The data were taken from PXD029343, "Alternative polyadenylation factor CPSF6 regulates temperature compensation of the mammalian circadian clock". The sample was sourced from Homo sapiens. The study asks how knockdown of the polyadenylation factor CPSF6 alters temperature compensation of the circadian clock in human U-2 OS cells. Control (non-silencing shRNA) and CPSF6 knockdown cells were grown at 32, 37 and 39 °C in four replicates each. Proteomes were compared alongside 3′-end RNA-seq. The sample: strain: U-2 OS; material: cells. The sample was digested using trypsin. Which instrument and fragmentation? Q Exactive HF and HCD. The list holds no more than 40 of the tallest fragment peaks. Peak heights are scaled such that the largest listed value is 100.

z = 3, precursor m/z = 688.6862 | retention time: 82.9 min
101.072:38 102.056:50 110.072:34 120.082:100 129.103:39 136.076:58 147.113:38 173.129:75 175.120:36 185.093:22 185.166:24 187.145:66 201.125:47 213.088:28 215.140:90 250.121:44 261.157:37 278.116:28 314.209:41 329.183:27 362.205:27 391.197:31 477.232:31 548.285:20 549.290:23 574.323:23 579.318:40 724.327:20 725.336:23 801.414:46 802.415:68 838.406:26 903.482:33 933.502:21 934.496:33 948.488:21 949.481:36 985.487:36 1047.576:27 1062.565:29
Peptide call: ETEGGTVLTATTSELEAINK (confidence 60%)
Peak labels: 102.056 a1 | 129.103 y1-H2O | 147.113 y1 | 213.088 b2-H2O | 261.157 y2 | 574.323 y5 | 903.482 y8